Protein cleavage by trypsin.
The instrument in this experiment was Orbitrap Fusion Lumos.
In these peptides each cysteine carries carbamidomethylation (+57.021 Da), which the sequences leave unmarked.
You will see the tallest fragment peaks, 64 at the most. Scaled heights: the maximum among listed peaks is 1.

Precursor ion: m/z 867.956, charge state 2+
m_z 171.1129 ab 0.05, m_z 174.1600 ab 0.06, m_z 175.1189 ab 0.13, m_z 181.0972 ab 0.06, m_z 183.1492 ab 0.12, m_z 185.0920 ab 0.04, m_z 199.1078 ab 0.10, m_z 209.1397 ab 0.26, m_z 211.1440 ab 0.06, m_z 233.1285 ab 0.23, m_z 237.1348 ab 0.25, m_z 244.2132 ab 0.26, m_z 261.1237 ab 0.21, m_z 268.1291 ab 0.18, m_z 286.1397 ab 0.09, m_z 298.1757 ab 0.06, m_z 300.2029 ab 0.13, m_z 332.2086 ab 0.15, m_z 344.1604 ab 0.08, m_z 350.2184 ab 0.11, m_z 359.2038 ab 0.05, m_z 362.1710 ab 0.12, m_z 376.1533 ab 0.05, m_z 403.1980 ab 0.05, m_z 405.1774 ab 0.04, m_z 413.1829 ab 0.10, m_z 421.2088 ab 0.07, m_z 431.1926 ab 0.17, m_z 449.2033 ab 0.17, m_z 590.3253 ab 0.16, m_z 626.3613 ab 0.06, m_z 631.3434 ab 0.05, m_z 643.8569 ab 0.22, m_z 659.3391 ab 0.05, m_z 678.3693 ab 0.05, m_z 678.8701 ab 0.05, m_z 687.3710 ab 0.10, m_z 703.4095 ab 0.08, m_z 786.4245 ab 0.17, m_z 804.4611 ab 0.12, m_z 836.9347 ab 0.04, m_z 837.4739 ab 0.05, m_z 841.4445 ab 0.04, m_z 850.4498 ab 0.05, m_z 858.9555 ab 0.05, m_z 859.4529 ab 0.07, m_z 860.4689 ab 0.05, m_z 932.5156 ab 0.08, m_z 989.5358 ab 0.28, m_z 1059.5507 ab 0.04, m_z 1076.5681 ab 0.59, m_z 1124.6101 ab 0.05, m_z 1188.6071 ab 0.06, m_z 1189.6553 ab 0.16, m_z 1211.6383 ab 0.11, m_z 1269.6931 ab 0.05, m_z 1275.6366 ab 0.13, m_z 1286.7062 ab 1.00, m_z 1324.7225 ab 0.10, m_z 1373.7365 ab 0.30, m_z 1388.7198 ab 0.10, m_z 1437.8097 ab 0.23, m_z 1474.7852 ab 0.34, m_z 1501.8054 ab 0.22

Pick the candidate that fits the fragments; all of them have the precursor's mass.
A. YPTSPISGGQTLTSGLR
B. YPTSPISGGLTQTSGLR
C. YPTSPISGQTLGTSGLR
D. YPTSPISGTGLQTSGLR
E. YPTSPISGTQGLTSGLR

Option C. Tally of matched b and y ions: 15 for A, 15 for B, 18 for C, 15 for D and 16 for E.

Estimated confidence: 99%
What each peak is:
- 171.1129: int. LG
- 175.1189: y1+
- 181.0972: int. PT-H2O
- 183.1492: int. PI-CO
- 185.0920: int. SP
- 199.1078: int. PT
- 211.1440: int. PI
- 233.1285: a2+
- 261.1237: b2+
- 268.1291: int. PTS-H2O
- 286.1397: int. PTS
- 298.1757: int. SPI
- 344.1604: b3-H2O+
- 362.1710: b3+
- 421.2088: a4+
- 431.1926: b4-H2O+
- 449.2033: b4+
- 590.3253: y6+
- 631.3434: a6+
- 643.8569: y13++
- 659.3391: b6+
- 678.3693: y14-H2O++
- 678.8701: y14-H2O++ isotope
- 687.3710: y14++
- 703.4095: y7+
- 786.4245: y16++
- 804.4611: y8+
- 858.9555: precursor-H2O++
- 859.4529: precursor-H2O++ isotope
- 932.5156: y9+
- 989.5358: y10+
- 1059.5507: y11-NH3+
- 1076.5681: y11+
- 1189.6553: y12+
- 1286.7062: y13+
- 1373.7365: y14+
- 1474.7852: y15+